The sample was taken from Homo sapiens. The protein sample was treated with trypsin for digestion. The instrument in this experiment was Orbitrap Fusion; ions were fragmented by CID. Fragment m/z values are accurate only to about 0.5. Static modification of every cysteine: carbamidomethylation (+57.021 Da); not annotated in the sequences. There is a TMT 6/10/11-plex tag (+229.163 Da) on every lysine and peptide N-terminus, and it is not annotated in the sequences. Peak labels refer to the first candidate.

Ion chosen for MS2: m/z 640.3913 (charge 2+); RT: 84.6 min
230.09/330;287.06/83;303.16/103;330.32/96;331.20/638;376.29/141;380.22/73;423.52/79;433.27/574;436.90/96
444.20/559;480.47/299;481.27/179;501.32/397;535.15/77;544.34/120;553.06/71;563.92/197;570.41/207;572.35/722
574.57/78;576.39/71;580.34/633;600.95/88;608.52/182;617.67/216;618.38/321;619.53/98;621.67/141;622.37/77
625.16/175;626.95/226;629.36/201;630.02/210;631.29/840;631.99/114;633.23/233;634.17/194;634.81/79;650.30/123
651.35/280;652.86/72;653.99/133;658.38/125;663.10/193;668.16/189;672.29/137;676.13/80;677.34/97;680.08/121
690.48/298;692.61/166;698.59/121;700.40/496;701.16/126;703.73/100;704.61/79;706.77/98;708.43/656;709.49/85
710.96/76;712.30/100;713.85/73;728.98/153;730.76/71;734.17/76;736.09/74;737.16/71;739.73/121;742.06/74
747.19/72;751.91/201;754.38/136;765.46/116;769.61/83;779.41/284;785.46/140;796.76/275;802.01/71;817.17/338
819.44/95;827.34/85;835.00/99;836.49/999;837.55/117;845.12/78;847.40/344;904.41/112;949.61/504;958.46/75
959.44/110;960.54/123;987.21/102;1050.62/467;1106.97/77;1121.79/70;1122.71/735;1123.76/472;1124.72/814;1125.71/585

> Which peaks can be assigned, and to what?
303.16 (a1) | 331.20 (b1) | 376.29 (y1) | 433.27 (y2) | 444.20 (b2) | 501.32 (b3) | 544.34 (a4) | 572.35 (b4) | 580.34 (y3) | 629.36 (b5) | 631.29 (precursor-H2O(2+)) | 651.35 (y4) | 700.40 (b6) | 708.43 (y5) | 709.49 (y5 M+1) | 779.41 (y6) | 819.44 (y7-NH3 or a7) | 836.49 (y7) | 837.55 (y7 M+1) | 847.40 (b7) | 904.41 (b8) | 949.61 (y8)

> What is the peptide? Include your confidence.
TLGAGAFGK
Reliability: 0.99